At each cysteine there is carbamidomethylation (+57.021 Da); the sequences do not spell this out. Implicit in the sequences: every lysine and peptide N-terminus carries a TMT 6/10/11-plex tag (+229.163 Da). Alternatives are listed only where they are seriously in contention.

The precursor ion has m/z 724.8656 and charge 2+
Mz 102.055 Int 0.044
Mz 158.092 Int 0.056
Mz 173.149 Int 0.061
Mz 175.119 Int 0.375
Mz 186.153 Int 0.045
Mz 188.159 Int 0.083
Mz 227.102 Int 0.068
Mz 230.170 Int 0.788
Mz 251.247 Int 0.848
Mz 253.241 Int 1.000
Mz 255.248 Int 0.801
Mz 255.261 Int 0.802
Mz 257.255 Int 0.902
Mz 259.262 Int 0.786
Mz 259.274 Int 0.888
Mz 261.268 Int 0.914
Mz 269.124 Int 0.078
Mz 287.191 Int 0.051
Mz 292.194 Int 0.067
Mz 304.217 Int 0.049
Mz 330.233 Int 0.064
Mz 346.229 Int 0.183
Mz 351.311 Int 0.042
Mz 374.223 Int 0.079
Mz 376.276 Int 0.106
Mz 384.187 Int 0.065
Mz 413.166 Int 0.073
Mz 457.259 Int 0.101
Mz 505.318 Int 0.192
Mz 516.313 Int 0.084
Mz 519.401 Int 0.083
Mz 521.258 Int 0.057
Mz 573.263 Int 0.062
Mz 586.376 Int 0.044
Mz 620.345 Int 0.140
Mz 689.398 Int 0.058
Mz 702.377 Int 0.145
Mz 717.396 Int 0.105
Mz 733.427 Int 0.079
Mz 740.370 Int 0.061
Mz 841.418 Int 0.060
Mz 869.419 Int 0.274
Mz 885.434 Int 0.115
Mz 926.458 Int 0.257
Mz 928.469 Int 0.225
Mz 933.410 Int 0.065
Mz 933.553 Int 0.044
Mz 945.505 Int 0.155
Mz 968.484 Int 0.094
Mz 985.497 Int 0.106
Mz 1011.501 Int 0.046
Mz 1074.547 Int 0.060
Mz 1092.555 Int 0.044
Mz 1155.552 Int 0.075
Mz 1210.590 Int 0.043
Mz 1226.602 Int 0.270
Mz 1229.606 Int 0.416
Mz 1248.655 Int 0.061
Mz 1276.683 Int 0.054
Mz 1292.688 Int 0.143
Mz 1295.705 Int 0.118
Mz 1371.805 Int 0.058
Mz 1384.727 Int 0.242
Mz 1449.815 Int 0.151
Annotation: {"y1+": 175.119, "y4+": 516.313, "y6+": 702.377, "y8+": 928.469, "b1+": 287.191, "b2+": 374.223, "b3+": 521.258, "b7+": 933.410, "y1-NH3+": 158.092, "y10-NH3++": 573.263, "b3-CH4SO+": 457.259, "b6-CH4SO+": 740.370, "b7-CH4SO+": 869.419, "b8-CH4SO+": 968.484, "a2+": 346.229, "imm(E)": 102.055, "intact tag": 230.170}
Potential peptides:
* GSM(+15.99)PEGEVIER (fairly confident, 90%)
PTMs: oxidation on M3 | Formula: C57[13C]4H102N15[15N]O22S | Mass error: -0.9 ppm | From protein: Uncharacterized protein (MGAL_10B019303, A0A8B6C9C6) | Position in protein: 491-501 | Measured neutral mass: 1447.717 Da | Order not shown by the fragments: P4-E5, G6-E7, V8-E10

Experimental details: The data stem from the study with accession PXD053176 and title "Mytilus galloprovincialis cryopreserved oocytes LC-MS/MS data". The sample was obtained from Mytilus galloprovincialis. Recorded for this sample: material: oocytes; multiplexed conditions: seawater control, DMSO 1.5 M, ethylene glycol 1.5 M, each cryoprotectant with flash freezing or monitored slow freezing; fraction: 1. Peptides were generated by digestion with trypsin. The mass spectrometer was LTQ Orbitrap Elite.